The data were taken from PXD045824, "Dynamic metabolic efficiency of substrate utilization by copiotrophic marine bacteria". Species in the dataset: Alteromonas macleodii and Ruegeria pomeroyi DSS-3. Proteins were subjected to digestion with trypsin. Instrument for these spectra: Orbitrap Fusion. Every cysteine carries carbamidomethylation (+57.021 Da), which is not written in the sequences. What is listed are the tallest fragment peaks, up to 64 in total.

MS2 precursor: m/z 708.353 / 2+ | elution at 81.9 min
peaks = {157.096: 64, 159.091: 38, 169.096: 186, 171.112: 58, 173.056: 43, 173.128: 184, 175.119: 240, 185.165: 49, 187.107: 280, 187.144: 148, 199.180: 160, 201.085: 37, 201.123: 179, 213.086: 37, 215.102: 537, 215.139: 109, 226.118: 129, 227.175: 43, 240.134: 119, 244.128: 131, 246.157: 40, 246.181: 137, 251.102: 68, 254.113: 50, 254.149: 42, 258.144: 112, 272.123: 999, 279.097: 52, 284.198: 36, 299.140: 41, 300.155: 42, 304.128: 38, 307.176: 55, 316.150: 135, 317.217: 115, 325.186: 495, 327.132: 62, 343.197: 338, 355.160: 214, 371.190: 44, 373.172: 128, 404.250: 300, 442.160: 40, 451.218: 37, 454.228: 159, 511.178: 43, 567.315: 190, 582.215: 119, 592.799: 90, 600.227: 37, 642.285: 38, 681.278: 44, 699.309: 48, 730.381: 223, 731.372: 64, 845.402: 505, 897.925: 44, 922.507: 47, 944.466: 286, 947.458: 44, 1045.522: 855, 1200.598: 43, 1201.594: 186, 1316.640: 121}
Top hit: VDGVTVDYYSAVK (secure, 99%)
PTMs: none | Chemical formula: C64H98N14O22 | Explained intensity: 71% | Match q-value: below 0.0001 | From protein: Twin-arginine translocation pathway signal sequence domain protein, putative (SPO2077, Q5LRP8) | Position in protein: 91-103 | Measured neutral mass: 1414.691 Da | Order not shown by the fragments: V12-K13
Marked peaks: int. GV = 157.096, int. AV = 171.112, int. DG = 173.056, int. VT-28 = 173.128, a2 = 187.107, int. VT = 201.123, b2 = 215.102, int. GVT-18 = 240.134, a3 = 244.128, y2 = 246.181, int. YS = 251.102, b3-18 = 254.113, int. GVT = 258.144, b3 = 272.123, int. DY = 279.097, int. YY-28 = 299.140, int. TVD = 316.150, y3 = 317.217, int. YY = 327.132, a4 = 343.197, b4 = 371.190, int. DGVT = 373.172, y4 = 404.250, int. DYY = 442.160, b5-18 = 454.228, y5 = 567.315, y11-17^2 = 592.799, y6 = 730.381, y7 = 845.402, y8 = 944.466, y9 = 1045.522, y11 = 1201.594, y12 = 1316.640